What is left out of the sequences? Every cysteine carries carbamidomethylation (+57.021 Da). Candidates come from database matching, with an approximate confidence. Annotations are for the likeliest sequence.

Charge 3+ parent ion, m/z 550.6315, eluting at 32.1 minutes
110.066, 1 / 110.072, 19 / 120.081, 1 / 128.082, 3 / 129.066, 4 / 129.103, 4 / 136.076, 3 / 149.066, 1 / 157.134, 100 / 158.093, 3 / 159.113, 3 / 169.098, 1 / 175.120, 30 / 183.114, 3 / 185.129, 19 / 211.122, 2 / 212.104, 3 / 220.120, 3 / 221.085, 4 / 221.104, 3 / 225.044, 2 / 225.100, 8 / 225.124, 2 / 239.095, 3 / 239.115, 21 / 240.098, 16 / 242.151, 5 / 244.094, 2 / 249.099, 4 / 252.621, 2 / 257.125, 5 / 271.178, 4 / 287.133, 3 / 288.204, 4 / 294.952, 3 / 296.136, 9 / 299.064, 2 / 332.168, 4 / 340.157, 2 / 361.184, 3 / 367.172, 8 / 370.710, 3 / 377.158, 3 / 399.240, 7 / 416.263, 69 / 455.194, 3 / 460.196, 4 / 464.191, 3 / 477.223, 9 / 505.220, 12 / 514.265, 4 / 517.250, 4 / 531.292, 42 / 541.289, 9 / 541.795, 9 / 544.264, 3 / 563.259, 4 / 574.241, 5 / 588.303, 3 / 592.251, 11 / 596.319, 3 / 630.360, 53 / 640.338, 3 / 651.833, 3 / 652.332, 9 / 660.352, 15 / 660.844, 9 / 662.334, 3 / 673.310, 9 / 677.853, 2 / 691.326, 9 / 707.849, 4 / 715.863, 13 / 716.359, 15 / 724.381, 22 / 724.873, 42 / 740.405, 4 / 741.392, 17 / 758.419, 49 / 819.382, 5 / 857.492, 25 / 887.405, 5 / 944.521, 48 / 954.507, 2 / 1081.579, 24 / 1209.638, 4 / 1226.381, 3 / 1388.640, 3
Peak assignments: immonium H = 110.072, a2 = 157.134, y1-17 = 158.093, y1 = 175.120, b2 = 185.129, int(HS) = 225.100, int(LQ) = 242.151, int(DQ) = 244.094, int(QQ) = 257.125, y2-17 = 271.178, y2 = 288.204, y6-18^2 = 370.710, y3-17 = 399.240, y3 = 416.263, y4-17 = 514.265, y4 = 531.292, y9^2 = 541.289, y9^2 M+1 = 541.795, y10-18^2 = 596.319, y5 = 630.360, y11-18^2 = 660.352, y11-17^2 = 660.844, y12-18^2 = 724.381, y12-17^2 = 724.873, y6-18 = 740.405, y6-17 = 741.392, y6 = 758.419, y7 = 857.492, y8 = 944.521, y9 = 1081.579, y10 = 1209.638
Leading candidate: ALQQQHSVQVDQLR
P(correct): 99%
Runners-up: none
Modifications: none
Precursor mass error: +4.9 ppm
Cleavages seen: 11 of 13
Protein match: NF-kappa-B essential modulator (IKBKG, Q9Y6K9)
Order not fixed by the main ion series: A1-L2

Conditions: The sample under study is from Homo sapiens. Fragmentation type: HCD.